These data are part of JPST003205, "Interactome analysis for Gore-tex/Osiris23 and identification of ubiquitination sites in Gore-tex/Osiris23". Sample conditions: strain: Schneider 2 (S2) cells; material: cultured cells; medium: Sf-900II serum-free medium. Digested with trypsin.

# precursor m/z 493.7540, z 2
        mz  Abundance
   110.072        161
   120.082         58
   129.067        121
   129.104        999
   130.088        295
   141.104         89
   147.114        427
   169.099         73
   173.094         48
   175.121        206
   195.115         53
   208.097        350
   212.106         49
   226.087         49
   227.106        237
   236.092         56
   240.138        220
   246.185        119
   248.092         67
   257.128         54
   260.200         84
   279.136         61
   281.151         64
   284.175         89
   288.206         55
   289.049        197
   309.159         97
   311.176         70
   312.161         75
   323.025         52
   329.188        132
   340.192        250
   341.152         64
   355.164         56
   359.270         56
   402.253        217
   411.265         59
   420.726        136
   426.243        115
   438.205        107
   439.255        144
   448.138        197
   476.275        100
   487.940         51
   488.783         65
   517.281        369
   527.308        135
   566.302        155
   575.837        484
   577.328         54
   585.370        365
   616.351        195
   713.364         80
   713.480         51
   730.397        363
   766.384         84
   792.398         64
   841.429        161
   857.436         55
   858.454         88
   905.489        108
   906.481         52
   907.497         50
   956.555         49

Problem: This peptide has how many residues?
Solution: Residue count: 9.

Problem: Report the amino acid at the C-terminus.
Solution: Arginine (R)

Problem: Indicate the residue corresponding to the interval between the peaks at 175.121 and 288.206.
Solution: The gap is 113.085, which matches leucine or isoleucine (L/I), residue mass 113.084.

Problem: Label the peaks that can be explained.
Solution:
175.121 y1
288.206 y2
402.253 y3
517.281 y4
616.351 y5
730.397 y6
858.454 y7
129.067 b2
257.128 b3
713.364 y6-NH3
841.429 y7-NH3
420.726 y7-H2O++

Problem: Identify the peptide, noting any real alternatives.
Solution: GAQNVDNLR (prob. 0.99)
Likely interfering peptide: KEAPPNEKPEIVK, 3+, precursor 493.61. Ions: y1 147.114, y2 246.185, b3 329.188, y3 359.270, b4 426.243, y5 585.370, b7 766.384, y8 956.555